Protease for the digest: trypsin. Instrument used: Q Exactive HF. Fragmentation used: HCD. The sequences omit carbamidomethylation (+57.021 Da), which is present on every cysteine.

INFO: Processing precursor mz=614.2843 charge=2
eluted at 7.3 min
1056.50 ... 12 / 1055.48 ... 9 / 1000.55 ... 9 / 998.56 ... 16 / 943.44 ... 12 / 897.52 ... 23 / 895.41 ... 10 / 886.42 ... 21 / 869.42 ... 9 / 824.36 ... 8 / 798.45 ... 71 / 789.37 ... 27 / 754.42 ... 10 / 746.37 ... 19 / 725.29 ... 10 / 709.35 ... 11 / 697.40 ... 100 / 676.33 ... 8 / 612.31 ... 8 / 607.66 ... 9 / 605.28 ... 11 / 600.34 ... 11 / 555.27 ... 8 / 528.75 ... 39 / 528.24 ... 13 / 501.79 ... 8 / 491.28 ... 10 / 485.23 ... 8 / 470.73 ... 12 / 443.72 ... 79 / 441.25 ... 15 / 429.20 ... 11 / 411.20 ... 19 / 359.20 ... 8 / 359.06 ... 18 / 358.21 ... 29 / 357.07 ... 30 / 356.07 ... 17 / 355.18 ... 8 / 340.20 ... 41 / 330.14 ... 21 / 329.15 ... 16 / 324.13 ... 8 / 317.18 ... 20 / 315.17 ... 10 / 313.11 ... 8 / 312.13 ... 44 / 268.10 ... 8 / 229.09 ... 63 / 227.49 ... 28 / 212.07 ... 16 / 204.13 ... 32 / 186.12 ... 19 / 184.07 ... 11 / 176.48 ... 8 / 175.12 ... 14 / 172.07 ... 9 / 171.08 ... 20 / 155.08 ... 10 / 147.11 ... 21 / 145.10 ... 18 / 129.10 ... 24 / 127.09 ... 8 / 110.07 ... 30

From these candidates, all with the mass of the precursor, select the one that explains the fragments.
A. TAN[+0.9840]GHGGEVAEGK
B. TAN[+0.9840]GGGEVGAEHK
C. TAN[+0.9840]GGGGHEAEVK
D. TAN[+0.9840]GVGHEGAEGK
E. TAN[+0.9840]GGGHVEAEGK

A - TAN[+0.9840]GHGGEVAEGK. Counting the matched b and y ions gives 9 for A, 4 for B, 4 for C, 7 for D and 7 for E.

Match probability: 0.99
Fragment matches:
ion	m/z
y(1)+ +K	147.11
y(2)+ +G	204.13
y(8)+	746.37
y(10)++ +GH	470.73
y(11)+ +N[+0.9840]	1055.48
y(11)++	528.24
b(8)+	725.29
b(9)+ +V	824.36
b(10)+ +A	895.41
y(1)-H2O+	129.10
y(2)-H2O+	186.12
y(3)-H2O+	315.17
b(2)-H2O+	155.08
a(2)+	145.10
p-H2O++	605.28
imm H	110.07